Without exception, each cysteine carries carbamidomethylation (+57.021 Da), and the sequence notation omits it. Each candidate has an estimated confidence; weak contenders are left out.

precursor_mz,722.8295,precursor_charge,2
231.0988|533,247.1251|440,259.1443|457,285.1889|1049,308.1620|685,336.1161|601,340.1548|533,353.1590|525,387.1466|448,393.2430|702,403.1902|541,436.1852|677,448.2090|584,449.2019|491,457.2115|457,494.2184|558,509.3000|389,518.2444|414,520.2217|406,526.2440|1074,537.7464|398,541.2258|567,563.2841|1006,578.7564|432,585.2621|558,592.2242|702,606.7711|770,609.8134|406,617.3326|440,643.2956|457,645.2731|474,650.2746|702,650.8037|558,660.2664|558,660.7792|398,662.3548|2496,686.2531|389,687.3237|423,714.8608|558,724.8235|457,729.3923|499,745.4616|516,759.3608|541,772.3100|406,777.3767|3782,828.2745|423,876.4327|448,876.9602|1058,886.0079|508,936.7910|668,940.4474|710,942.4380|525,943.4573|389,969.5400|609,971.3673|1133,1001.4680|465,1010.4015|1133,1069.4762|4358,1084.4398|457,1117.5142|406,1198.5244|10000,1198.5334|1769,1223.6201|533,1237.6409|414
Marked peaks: 247.1251 y2 +ID, 285.1889 b3 +KVG, 563.2841 b5 +DY, 662.3548 b6 +V, 777.3767 b7 +D, 940.4474 b8 +Y, 1069.4762 b9 +E, 1198.5244 b10 +E, 650.2746 y5-H2O, 759.3608 b7-H2O, 526.2440 b9-H2O(2+), 336.1161 internal-GDY, 541.2258 internal-YVDY
Suggested sequence: KVGDYVDYEEID, 99%
Modified residues: none
Formula: C64H93N13O25
Theoretical neutral mass: 1443.6406 Da
Mass error: +2.7 ppm
Share of listed intensity explained: 49%
Cleavages seen: 7 of 11
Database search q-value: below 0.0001
Measured neutral mass: 1443.644 Da

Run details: The origin of the sample is Flavobacterium johnsoniae. Recorded for this sample: medium: CYE medium. The protein sample was treated with trypsin for digestion. Instrument: timsTOF Pro.